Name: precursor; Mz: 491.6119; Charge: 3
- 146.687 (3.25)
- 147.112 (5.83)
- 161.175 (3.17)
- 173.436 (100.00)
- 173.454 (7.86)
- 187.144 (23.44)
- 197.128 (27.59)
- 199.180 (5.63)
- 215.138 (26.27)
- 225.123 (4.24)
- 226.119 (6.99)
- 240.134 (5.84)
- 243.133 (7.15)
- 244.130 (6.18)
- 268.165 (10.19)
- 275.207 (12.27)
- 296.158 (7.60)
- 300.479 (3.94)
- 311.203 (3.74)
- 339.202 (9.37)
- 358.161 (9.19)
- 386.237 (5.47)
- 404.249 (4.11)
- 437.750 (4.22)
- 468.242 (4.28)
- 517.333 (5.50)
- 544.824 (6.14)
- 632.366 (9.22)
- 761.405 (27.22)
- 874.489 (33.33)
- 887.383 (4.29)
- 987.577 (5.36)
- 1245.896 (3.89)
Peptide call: ELAATIIEDIEKK
Est. probability: 0.99
Modifications: none
Formula: C65H113N15O23
Bonds covered: 10 of 12
Neutral mass: 1471.814 Da
Order not fixed by the main ion series: E1-L2
Matched peaks: y7 874.49; y6 761.41; a2 215.14; y2 275.21; y5 632.37; int. IED 358.16; b3-H2O 296.16; b2 243.13; int. AAT-H2O 226.12; int. AAT 244.13; y9++ 544.82; y1 147.11; y4 517.33; y3-H2O 386.24; y8 987.58; b5-H2O 468.24; b2-H2O 225.12; y7++ 437.75; y3 404.25

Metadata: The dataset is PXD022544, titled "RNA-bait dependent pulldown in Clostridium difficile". The sample is from Clostridioides difficile 630. Experimental condition: strain: 630; material: cell lysate; extract: RNA-bait pull-down eluate (streptavidin beads). The digest was prepared with trypsin. For these measurements the instrument was Orbitrap Fusion and fragmentation was done by HCD.